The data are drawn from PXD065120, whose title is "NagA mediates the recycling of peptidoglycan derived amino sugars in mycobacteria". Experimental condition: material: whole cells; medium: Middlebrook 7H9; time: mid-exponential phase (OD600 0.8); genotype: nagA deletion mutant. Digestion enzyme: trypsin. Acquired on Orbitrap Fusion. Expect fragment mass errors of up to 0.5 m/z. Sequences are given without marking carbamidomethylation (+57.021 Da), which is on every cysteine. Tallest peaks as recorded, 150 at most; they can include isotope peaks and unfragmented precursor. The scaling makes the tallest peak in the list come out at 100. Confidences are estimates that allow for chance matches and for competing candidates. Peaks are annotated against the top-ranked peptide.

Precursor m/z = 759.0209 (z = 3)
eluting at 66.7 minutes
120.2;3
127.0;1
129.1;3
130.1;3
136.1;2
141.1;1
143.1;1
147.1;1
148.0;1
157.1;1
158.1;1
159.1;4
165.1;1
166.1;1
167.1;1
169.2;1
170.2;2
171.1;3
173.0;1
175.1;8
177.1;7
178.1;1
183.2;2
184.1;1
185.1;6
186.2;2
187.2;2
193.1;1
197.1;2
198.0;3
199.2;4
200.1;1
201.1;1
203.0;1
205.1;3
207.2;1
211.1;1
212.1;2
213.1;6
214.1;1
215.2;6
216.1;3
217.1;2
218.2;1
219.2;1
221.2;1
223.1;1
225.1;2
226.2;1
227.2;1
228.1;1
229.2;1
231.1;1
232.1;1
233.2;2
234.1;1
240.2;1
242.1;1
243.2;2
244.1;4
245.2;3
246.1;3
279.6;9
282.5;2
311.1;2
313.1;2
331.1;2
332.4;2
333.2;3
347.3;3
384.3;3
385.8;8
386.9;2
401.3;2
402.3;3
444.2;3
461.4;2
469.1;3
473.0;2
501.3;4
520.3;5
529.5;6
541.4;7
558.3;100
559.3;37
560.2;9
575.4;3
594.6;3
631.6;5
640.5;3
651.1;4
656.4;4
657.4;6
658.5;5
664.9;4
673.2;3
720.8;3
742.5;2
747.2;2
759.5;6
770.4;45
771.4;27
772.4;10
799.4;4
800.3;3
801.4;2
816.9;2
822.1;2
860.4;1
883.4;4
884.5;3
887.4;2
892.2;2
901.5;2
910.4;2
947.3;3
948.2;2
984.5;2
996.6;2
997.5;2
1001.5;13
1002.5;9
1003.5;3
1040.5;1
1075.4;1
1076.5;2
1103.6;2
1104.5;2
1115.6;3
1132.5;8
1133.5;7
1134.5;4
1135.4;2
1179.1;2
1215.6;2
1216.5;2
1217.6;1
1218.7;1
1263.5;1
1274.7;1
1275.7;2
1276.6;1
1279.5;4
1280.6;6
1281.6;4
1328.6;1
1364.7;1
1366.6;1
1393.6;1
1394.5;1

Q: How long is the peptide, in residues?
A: Residue count: 20.

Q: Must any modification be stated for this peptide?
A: Yes, record oxidation on M11.

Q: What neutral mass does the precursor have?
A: The neutral mass is 2274.041 Da, from (m/z − 1.00728) × 3.

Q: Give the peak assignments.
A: 175.1 y1 +R | 246.1 y2 +A | 347.3 y3 +T | 558.3 y5 +PN | 279.6 y5^2 | 673.2 y6 +D | 770.4 y7 +P | 883.4 y8 +L | 205.1 b2 +GF | 333.2 b3 +Q | 799.4 b7 | 1001.5 b9 +SD | 1132.5 b10 +M | 1279.5 b11 +M(ox) | 402.3 b4-18 | 177.1 a2 | 120.2 immonium F | 559.3 y5 iso1 | 1002.5 b9 iso1

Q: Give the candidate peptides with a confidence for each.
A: GFQSIHESDMM(ox)LLPDPNTAR
Probability: 0.95

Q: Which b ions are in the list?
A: b2, b3, b7, b9, b10 and b11.